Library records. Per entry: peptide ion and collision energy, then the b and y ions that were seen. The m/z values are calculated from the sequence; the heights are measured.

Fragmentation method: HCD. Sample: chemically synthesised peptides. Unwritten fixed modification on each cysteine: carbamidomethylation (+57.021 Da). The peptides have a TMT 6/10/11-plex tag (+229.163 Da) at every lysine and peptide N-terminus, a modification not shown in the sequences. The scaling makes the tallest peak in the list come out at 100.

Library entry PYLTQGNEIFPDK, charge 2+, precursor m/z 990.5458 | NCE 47
picco 327.223: 11 [b1];
picco 376.276: 100 [y1];
picco 490.286: 100 [b2];
picco 491.303: 19 [y2];
picco 588.355: 36 [y3];
picco 603.370: 41 [b3];
picco 704.418: 17 [b4];
picco 735.424: 8 [y4];
picco 832.477: 8 [b5];
picco 889.498: 6 [b6];
picco 1003.541: 10 [b7];
picco 1132.584: 5 [b8]

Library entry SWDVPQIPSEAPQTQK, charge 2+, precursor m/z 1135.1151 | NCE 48
picco 317.202: 33 [b1];
picco 376.276: 12 [y1];
picco 503.282: 11 [b2];
picco 504.334: 4 [y2];
picco 605.382: 6 [y3];
picco 618.308: 100 [b3];
picco 717.377: 9 [b4];
picco 733.441: 1 [y4];
picco 814.430: 2 [b5];
picco 830.493: 5 [y5];
picco 942.488: 2 [b6]

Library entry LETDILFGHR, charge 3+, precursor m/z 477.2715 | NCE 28
picco 156.593: 1 [y2(2+)];
picco 175.119: 9 [y1];
picco 185.103: 2 [y3(2+)];
picco 258.638: 17 [y4(2+)];
picco 312.178: 5 [y2];
picco 315.180: 14 [y5(2+)];
picco 343.254: 2 [b1];
picco 369.199: 46 [y3];
picco 371.722: 4 [y6(2+)];
picco 472.297: 8 [b2];
picco 516.268: 100 [y4];
picco 573.345: 5 [b3];
picco 629.352: 38 [y5];
picco 688.371: 90 [b4];
picco 742.436: 3 [y6];
picco 801.456: 51 [b5];
picco 914.540: 12 [b6]